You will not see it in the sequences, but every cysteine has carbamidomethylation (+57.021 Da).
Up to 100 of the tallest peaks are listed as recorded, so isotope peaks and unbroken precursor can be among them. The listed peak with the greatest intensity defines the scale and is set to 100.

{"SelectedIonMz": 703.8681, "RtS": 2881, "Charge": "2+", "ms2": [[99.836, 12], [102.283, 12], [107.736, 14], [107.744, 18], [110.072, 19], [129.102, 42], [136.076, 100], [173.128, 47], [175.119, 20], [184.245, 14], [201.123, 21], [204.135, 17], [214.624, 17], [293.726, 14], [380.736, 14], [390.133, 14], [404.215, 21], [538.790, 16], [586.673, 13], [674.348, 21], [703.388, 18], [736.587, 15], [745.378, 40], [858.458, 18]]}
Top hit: SLYGQIANGVAEGK (strong)
PTMs: none | Formula: C61H99N17O21 | Error: +1.1 ppm | Bond coverage: 6 of 13 | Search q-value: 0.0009 | From protein: Multifunctional fusion protein (ASPBRDRAFT_191233, A0A1L9V2C9) | Protein's organism: Aspergillus brasiliensis | Residues the ladder does not order: S1-L2, Y3-Q5, N8-V10, A11-E12, G13-K14
Assigned peaks:
* 129.102 = y1-H2O
* 136.076 = Y immonium
* 173.128 = a2
* 201.123 = b2
* 204.135 = y2
* 404.215 = y4
* 674.348 = y7
* 745.378 = y8
* 858.458 = y9

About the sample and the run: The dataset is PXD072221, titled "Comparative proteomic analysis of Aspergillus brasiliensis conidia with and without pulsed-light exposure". The analysed material came from Aspergillus brasiliensis CBS 101740. Shotgun proteomics compared Aspergillus brasiliensis conidia exposed to a high-fluence pulsed-light treatment (xenon lamp) with untreated conidia, to assess molecular alterations such as oxidative damage. Four biological replicates per condition, label-free. Sample details: strain: CBS 101740; material: conidia; treatment: untreated control; dose: 0 J/cm2. Peptides were produced with trypsin as the protease. Analysis was carried out on Q Exactive HF.